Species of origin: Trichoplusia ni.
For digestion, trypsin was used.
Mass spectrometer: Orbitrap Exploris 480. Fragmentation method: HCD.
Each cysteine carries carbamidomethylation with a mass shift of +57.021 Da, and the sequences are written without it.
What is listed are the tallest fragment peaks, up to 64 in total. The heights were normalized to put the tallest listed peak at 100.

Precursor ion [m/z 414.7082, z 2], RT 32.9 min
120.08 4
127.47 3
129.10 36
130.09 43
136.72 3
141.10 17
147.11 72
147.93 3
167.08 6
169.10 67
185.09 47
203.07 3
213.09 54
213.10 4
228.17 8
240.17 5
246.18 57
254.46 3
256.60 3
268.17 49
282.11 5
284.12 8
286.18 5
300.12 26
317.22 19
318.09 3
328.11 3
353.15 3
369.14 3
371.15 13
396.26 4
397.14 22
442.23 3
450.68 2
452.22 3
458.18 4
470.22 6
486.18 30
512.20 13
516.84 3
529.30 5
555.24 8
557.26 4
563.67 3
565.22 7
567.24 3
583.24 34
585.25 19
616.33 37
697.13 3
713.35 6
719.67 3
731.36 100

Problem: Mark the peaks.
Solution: y(1) at 147.11, y(2) at 246.18, y(3) at 317.22, y(5) at 529.30, y(6) at 616.33, y(7) at 731.36, b(2) at 213.09, b(3) at 300.12, b(5) at 512.20, b(6) at 583.24, y(1)-H2O at 129.10, y(1)-NH3 at 130.09, y(2)-H2O at 228.17, y(4)-H2O at 396.26, y(7)-H2O at 713.35, b(3)-H2O at 282.11, b(4)-H2O at 397.14, b(6)-H2O at 565.22, a(2) at 185.09, a(6) at 555.24, internal-PA-CO at 141.10, internal-PA at 169.10, internal-DS at 203.07, internal-PAV at 268.17, internal-DPA at 284.12, internal-DSD at 318.09, internal-SDPA at 371.15

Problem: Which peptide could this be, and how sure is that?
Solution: PDSDPAVK
Probability correct: 99%
Not ruled out: -

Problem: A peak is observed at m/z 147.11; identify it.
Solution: Peak at m/z 147.11, assigned y(1): the last residue (K), charge 1+.